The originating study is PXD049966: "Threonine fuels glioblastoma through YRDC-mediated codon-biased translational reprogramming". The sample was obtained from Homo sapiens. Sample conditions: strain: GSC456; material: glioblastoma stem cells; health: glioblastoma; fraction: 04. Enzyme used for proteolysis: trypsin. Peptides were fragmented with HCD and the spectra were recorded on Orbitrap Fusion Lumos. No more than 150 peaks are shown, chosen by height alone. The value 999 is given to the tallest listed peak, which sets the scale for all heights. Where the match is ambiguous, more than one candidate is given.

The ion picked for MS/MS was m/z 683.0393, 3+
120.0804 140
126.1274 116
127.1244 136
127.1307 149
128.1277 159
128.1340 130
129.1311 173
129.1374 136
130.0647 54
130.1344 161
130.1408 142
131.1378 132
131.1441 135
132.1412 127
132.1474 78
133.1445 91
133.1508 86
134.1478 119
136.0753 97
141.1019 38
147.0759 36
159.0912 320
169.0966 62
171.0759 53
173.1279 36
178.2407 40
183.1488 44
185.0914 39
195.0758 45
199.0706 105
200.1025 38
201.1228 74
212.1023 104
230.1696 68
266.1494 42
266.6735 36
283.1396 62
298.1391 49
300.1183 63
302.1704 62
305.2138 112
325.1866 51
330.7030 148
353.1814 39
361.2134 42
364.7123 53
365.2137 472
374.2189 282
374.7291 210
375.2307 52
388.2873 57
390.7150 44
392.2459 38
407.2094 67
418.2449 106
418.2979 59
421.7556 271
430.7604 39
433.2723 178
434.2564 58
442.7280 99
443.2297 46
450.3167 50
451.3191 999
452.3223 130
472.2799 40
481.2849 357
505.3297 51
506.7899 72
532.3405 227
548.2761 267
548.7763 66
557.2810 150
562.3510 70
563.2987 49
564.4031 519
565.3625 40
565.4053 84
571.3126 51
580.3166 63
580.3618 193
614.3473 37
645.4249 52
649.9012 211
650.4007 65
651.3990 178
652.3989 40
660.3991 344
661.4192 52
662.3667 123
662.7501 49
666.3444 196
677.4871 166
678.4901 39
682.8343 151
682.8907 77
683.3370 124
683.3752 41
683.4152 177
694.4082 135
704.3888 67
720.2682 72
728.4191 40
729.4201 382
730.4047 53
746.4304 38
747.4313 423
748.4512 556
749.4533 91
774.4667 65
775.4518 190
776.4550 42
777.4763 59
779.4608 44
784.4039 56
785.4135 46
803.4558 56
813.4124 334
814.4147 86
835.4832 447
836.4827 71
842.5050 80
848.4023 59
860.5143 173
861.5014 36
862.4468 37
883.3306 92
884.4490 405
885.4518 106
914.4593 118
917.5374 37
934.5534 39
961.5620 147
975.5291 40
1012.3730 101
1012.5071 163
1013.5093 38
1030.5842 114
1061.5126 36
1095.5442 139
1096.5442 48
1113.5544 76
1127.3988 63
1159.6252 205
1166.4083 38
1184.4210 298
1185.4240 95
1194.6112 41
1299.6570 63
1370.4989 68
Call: none found